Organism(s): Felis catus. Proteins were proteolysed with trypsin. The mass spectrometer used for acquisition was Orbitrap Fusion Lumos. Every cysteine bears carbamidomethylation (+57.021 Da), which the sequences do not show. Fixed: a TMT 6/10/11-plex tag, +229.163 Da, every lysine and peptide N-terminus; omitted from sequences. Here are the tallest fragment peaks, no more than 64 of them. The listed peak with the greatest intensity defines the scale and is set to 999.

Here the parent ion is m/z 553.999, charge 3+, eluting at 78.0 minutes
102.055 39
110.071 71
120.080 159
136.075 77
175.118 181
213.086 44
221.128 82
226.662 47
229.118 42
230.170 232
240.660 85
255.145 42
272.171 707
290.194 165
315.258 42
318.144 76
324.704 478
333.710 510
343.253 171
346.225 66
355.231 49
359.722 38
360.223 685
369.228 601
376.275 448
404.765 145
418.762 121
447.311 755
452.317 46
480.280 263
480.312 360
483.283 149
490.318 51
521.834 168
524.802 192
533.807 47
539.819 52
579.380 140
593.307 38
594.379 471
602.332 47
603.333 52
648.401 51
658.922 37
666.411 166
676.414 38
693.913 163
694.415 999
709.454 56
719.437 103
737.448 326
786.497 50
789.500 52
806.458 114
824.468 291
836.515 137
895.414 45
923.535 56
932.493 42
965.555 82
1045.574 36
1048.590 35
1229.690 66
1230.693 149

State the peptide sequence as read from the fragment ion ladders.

At charge 3+, a precursor m/z of 553.999 gives a neutral mass of 1658.975 Da.

y-ion series, C-terminus onward, starting at 19.018 (water plus a proton):
y1 376.275: +357.257 = K(+229.16)
y2 447.311: +71.036 = A
y3 594.379: +147.068 = F
y5 824.468: +230.089 = a gap that may be E + T, or M + V (this step gives no order)
y6 923.535: +99.067 = V
What remains between the final y ion and the whole peptide (MH+)? 736.45 = a gap that this step does not resolve

The b-ion series, read from the N-terminus, with a start of 1.007 (one proton):
b1 343.253: +342.246 = L/I with the terminal +229.16
b2 480.312: +137.059 = H
b3 579.380: +99.068 = V
b4 666.411: +87.031 = S
b5 737.448: +71.037 = A
b6 836.515: +99.067 = V
b7 965.555: +129.040 = E

Between the cleavages of b 965.555 and y 594.379, by the precursor mass: 101.06 = T

Peptide matched to the spectrum: LHVSAVETFAK, computed mass 1658.976 Da. Note that the steps do not separate L from I.

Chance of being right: 99%
Fragment assignments: 447.311 (y2+) | 360.223 (b5-H2O++) | 369.228 (b5++) | 333.710 (b4++) | 324.704 (b4-H2O++) | 594.379 (y3+) | 376.275 (y1+) | 480.312 (b2+) | 737.448 (b5+) | 824.468 (y5+) | 230.170 (tag ion) | 524.802 (b8-H2O++) | 343.253 (b1+) | 666.411 (b4+) | 290.194 (b3++) | 120.080 (imm(F)) | 483.283 (b7++) | 579.380 (b3+) | 836.515 (b6+) | 418.762 (b6++) | 806.458 (y5-H2O+) | 719.437 (b5-H2O+) | 240.660 (b2++) | 965.555 (b7+) | 110.071 (imm(H)) | 709.454 (a5+) | 923.535 (y6+) | 648.401 (b4-H2O+) | 533.807 (b8++) | 452.317 (a2+) | 229.118 (internal VE) | 315.258 (a1+) | 102.055 (imm(E)) | 1048.590 (b8-H2O+)